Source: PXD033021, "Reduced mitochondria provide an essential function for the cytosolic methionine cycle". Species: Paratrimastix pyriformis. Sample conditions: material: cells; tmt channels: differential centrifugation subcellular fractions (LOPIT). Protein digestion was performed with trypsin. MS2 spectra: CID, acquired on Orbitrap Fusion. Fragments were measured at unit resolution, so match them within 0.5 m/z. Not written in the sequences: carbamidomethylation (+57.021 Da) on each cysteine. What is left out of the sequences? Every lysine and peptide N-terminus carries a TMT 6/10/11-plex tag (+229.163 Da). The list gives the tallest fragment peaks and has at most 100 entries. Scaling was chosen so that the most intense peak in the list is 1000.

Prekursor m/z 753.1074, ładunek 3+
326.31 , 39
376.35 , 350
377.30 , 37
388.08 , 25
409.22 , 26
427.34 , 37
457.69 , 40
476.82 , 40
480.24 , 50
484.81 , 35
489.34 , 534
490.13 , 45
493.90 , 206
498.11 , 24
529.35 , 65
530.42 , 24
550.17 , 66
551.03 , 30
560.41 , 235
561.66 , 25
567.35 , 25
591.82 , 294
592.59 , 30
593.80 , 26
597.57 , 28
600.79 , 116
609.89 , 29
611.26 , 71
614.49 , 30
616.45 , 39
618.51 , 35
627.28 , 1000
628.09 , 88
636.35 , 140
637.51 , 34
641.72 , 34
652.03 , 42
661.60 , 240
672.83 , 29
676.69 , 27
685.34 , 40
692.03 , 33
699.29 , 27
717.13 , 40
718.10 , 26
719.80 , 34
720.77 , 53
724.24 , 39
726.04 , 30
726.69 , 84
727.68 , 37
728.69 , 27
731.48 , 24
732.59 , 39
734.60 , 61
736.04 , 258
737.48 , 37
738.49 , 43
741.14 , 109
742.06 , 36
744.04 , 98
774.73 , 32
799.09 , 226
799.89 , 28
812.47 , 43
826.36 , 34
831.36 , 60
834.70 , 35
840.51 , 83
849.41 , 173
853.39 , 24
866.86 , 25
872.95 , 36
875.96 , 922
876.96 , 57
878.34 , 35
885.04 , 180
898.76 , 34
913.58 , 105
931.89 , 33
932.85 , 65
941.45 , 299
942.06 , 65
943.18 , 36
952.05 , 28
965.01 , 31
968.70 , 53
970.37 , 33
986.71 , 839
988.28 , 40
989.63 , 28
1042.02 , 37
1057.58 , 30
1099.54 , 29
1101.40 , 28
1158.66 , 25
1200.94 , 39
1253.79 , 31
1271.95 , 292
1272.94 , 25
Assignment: QLVELTGETAPDLTALK
Conf.: 99%
Competing matches: n/a
Monoisotopic mass: 2256.2983 Da
Cleavages seen: 10 of 16
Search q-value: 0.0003
Taxon: Paratrimastix pyriformis
Measured neutral mass: 2256.300 Da
Order taken from the database: Q1-L5, G7-E8, P11-D12
Interpreted peaks:
627.28	b10-H2O^2+
875.96	b15-H2O^2+
986.71	y7
489.34	y2
376.35	y1
591.82	b9-H2O^2+
1271.95	b10
661.60	y4
560.41	y3
799.09	b13^2+
493.90	y7^2+
885.04	b15^2+ or y15-H2O^2+
849.41	b14^2+
636.35	b10^2+
600.79	b9^2+
913.58	b6
840.51	b14-H2O^2+
812.47	b5
377.30	y1 isotope
774.73	y5
1158.66	y9
1272.94	b10 isotope